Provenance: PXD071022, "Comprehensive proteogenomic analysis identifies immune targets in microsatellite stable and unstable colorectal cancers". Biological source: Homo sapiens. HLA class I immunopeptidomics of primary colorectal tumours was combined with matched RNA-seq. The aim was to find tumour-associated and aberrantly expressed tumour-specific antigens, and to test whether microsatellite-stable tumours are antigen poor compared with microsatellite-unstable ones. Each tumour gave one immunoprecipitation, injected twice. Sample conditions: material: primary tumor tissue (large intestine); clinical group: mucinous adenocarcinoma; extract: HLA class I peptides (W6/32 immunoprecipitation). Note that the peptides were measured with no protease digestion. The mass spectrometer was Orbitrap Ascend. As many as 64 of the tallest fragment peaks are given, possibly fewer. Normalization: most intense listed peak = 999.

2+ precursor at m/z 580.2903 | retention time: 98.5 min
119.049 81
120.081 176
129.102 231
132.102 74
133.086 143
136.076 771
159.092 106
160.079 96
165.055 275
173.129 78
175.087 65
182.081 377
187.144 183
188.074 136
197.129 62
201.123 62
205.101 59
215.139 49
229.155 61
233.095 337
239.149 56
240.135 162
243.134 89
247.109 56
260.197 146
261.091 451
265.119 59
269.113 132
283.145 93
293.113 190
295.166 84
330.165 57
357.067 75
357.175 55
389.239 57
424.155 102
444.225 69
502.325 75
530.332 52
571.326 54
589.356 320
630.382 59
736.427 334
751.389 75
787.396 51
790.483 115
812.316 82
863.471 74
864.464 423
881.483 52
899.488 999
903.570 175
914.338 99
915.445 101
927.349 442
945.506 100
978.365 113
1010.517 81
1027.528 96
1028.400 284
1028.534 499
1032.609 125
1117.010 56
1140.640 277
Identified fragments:
- y1 +I, 132.10
- y2 +K, 260.20
- y3 +E, 389.24
- y4 +L, 502.33
- y5 +S, 589.36
- y6 +F, 736.43
- y7 +Y, 899.49
- y8 +E, 1028.53
- b2 +ME, 261.09
- b3 +Y, 424.16
- y7-H2O, 881.48
- y8-H2O, 1010.52
- a2, 233.10
- SL-CO internal, 173.13
- SL internal, 201.12
- LE-CO internal, 215.14
- LE internal, 243.13
- EY-CO internal, 265.12
- EY internal, 293.11
- SLE internal, 330.17
- imm. F, 120.08
- imm. Y, 136.08
Shortlist:
1) MEYFSLEKI (very high)
Bond coverage: 8 of 8; From protein: Leucyl-cystinyl aminopeptidase (LNPEP, Q9UIQ6); Location: 493-501; Precursor neutral mass: 1158.566 Da; Residues whose order the peaks leave open: none